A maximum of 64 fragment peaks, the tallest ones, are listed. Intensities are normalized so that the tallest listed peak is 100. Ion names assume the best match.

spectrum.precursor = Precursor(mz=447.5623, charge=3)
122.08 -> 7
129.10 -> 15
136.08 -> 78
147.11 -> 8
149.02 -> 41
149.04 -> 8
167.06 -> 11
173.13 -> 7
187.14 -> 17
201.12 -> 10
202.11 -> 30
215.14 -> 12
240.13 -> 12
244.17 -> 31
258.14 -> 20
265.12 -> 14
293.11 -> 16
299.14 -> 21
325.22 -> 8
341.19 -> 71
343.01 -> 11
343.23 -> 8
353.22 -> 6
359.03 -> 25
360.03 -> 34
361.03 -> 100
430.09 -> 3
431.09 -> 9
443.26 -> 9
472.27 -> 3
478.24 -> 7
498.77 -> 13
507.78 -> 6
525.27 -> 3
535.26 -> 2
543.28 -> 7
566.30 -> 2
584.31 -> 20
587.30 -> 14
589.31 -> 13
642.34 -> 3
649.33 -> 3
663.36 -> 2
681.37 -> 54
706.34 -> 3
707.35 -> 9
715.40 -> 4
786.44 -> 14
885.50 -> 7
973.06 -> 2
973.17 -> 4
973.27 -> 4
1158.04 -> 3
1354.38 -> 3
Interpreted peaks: 136.08 -> Imm-Y | 244.17 -> y2 | 299.14 -> a2 | 129.10 -> y1-H2O | 786.44 -> y7 | 587.30 -> y5 | 589.31 -> y10^2 | 498.77 -> y9-H2O^2 | 443.26 -> y8^2 | 147.11 -> y1 | 885.50 -> y8 | 507.78 -> y9^2 | 715.40 -> y6 | 472.27 -> y4
Best candidate: YYEVAKDVEPK
Estimated confidence: strong
Runners-up: YYEVAKDEVPK (very weak)
Molecular formula: C62H93N13O20
Error: -0.7 ppm
Matched intensity: 28%
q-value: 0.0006
Observed mass: 1339.665 Da
Residues the ladder does not order: V8-E9

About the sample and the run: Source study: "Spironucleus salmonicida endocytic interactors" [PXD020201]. The sample material stems from Spironucleus salmonicida. The sample: extract: native anti-HA co-immunoprecipitation eluate. Digestion: trypsin. MS/MS acquired on Orbitrap Fusion Lumos.